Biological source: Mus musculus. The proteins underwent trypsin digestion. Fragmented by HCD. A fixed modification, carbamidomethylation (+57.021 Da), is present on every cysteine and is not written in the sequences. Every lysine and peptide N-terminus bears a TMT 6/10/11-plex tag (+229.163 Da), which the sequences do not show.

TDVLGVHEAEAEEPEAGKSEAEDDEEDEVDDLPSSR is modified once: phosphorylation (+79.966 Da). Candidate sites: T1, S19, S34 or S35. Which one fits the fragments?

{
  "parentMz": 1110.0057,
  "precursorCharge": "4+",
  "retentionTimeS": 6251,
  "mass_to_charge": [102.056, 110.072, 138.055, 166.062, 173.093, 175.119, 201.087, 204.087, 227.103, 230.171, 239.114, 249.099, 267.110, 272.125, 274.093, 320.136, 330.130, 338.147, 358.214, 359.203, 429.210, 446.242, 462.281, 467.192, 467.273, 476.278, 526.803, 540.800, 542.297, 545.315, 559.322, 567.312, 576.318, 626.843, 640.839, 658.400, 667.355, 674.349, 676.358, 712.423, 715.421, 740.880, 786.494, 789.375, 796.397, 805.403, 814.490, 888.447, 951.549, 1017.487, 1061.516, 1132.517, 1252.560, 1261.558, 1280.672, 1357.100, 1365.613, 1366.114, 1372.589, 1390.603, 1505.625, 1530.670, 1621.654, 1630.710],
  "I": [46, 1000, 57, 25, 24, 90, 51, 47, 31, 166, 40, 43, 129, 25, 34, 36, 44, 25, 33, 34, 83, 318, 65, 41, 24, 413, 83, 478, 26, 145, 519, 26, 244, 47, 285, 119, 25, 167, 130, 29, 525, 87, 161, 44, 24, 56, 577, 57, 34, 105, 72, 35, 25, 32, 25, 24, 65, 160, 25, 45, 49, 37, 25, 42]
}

The peptide is TDVLGVHEAEAEEPEAGKS[Phospho]EAEDDEEDEVDDLPSSR, with the modification on S19. y5 at 559.322, y6 at 674.349 and y9 at 1017.487 can be explained by S19 but not by S34. Compatible with y5 at 559.322, y6 at 674.349 and y9 at 1017.487: S19. Not compatible: S35. The ion evidence from b8^2 at 540.800, b5 at 715.421 and b6 at 814.490 matches a modified S19 and not a modification on T1.

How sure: secure
Labelled peaks: E immonium 102.056; H immonium 110.072; internal-EA-CO 173.093; y1 175.119; internal-EA 201.087; internal-EP 227.103; whole tag 230.171; internal-HE-CO 239.114; internal-HE-H2O 249.099; internal-HE 267.110; internal-AEA 272.125; internal-HEA-H2O 320.136; internal-EAE 330.130; internal-HEA 338.147; y4-NH3 429.210; b2 446.242; internal-HEAE 467.192; b7-H2O^2 467.273; b7^2 476.278; b8^2 540.800; y5-NH3 542.297; b3 545.315; y5 559.322; b9-H2O^2 567.312; b9^2 576.318; b10^2 640.839; b4 658.400; b11-H2O^2 667.355; y6 674.349; b11^2 676.358; internal-PEAGK 712.423; b5 715.421; b12^2 740.880; a6 786.494; y7 789.375; b13-H2O^2 796.397; b13^2 805.403; b6 814.490; y8 888.447; b7 951.549; y9 1017.487; y10 1132.517; y21-H3PO4^2 1252.560; y11 1261.558; b10 1280.672; y23-H3PO4^2 1365.613; y23-H3PO4^2 isotope 1366.114; y12-H2O 1372.589; y12 1390.603; y13 1505.625